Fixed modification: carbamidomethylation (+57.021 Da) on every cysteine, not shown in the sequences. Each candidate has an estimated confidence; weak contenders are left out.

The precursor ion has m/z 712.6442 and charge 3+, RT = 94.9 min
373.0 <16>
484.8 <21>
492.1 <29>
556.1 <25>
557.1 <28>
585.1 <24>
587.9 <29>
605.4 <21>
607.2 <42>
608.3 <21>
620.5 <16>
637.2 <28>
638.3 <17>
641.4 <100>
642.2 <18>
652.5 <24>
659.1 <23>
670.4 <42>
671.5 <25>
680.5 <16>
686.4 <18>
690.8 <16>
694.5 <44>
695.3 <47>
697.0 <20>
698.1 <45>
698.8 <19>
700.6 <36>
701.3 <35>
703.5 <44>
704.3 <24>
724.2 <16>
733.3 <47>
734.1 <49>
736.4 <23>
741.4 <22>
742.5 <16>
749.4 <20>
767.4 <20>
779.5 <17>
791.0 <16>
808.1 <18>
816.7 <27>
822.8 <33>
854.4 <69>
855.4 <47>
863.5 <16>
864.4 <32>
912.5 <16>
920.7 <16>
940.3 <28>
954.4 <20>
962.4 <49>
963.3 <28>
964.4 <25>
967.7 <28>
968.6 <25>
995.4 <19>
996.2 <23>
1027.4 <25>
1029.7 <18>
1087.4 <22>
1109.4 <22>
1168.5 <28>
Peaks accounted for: 492.1: y4; 587.9: y9^2; 605.4: y5; 637.2: y10^2 or b10^2; 694.5: y11^2; 700.6: b11^2; 736.4: y6; 749.4: b6; 822.8: b13^2; 864.4: y7; 962.4: b8; 963.3: b8 iso1; 995.4: b16^2; 1027.4: y8; 1109.4: b9
Assignment: DM[Oxidation]EDLENVFYQMIDETK
ID confidence: very likely, 90%
Other candidates: none close
Formula: C91H138N20O35S2
Calculated mass: 2134.9075 Da
Backbone bonds with an ion: 8 of 16
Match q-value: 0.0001
Neutral mass: 2134.911 Da

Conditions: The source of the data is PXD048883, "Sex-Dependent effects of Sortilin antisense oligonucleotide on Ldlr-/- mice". The material is from Mus musculus. The study tests whether silencing sortilin with an antisense oligonucleotide reduces atherosclerosis and vascular calcification, and whether the effect depends on sex. Male and female Ldlr-deficient mice on a high-fat diet received a control antisense oligonucleotide or the sortilin one for 15 weeks (n=5 per group). Aortic arches were analysed by label-free proteomics. Experimental condition: material: aortic arch; genotype: Ldlr knockout; medium: high-fat diet; time: 15 weeks of treatment; treatment: control antisense oligonucleotide (ASO-CT). enzyme=trypsin. Instrument: Orbitrap Fusion Lumos (fragmentation by CID). MS2 resolution: low (0.5 m/z tolerance).